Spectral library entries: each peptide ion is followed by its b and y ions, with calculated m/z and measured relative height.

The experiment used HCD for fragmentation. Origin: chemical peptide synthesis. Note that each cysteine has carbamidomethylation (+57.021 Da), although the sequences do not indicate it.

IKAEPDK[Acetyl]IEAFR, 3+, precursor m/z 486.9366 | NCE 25
1. 175.119 = 60 (y1)
2. 242.186 = 40 (b2)
3. 261.637 = 10 (y4²⁺)
4. 318.179 = 70 (y5²⁺)
5. 322.187 = 60 (y2)
6. 327.676 = 10 (b6²⁺)
7. 393.224 = 280 (y3)
8. 403.232 = 60 (y6²⁺)
9. 412.729 = 350 (b7²⁺)
10. 442.266 = 140 (b4)
11. 469.271 = 70 (b8²⁺)
12. 509.272 = 290 (y8²⁺)
13. 522.267 = 999 (y4)
14. 533.793 = 20 (b9²⁺)
15. 635.351 = 380 (y5)
16. 654.346 = 50 (b6)
17. 673.359 = 90 (y11²⁺)
18. 805.457 = 30 (y6)
19. 824.451 = 400 (b7)
20. 920.484 = 10 (y7)
21. 937.535 = 60 (b8)
22. 1017.536 = 20 (y8)

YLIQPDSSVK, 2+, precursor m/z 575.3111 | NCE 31
1. 147.113 = 30 (y1)
2. 246.181 = 20 (y2)
3. 277.155 = 689 (b2)
4. 316.666 = 10 (y6²⁺)
5. 333.213 = 20 (y3)
6. 380.695 = 20 (y7²⁺)
7. 390.239 = 80 (b3)
8. 420.245 = 130 (y4)
9. 437.237 = 20 (y8²⁺)
10. 518.297 = 20 (b4)
11. 535.272 = 40 (y5)
12. 632.325 = 999 (y6)
13. 760.384 = 180 (y7)
14. 873.468 = 500 (y8)
15. 986.552 = 60 (y9)

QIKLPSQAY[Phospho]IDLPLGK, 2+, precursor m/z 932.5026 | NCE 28
1. 147.113 = 50 (y1)
2. 204.134 = 230 (y2)
3. 242.150 = 140 (b2)
4. 317.218 = 40 (y3)
5. 370.245 = 100 (b3)
6. 414.271 = 919 (y4)
7. 483.329 = 330 (b4)
8. 527.355 = 460 (y5)
9. 642.382 = 100 (y6)
10. 691.342 = 100 (y12²⁺)
11. 747.884 = 50 (y13²⁺)
12. 811.931 = 140 (y14²⁺)
13. 998.496 = 50 (y8)
14. 1069.533 = 50 (y9)
15. 1381.676 = 999 (y12)
16. 1494.760 = 130 (y13)